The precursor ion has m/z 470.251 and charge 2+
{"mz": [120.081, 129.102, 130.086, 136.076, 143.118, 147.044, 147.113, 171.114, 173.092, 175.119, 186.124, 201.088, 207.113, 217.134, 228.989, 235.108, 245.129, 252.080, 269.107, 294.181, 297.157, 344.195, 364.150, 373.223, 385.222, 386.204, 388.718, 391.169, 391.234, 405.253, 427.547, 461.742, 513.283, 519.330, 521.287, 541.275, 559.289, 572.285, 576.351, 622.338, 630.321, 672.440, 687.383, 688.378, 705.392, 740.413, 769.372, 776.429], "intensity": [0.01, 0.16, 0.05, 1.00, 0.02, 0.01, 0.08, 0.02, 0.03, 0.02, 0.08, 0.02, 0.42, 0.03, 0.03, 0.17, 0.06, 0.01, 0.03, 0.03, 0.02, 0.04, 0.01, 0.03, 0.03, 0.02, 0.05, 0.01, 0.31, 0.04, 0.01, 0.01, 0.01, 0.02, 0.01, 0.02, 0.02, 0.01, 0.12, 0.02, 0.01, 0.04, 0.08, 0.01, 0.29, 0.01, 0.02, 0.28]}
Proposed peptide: YAEGKPFK [0.99]
Mods: none | Chemical formula: C45H66N10O12 | Matched intensity: 89% | Observed mass: 938.487 Da
Ions assigned: 120.081 [imm(F)], 129.102 [y1-H2O], 130.086 [y1-NH3], 136.076 [imm(Y)], 147.113 [y1], 173.092 [int AE-CO], 186.124 [int GK], 201.088 [int AE], 207.113 [a2], 217.134 [int PF-CO], 235.108 [b2], 245.129 [int PF], 294.181 [y2], 344.195 [y6-H2O²⁺], 364.150 [b3], 373.223 [y3-H2O], 386.204 [int AEGK], 388.718 [y7²⁺], 391.234 [y3], 461.742 [p-NH3²⁺], 519.330 [y4], 576.351 [y5], 687.383 [y6-H2O], 705.392 [y6], 776.429 [y7]

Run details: Experimental condition: organism: Metallosphaera javensis; material: whole cells; treatment: none (host monoculture). Proteins were subjected to digestion with trypsin. Spectra were acquired by HCD fragmentation; the instrument was Orbitrap Exploris 480.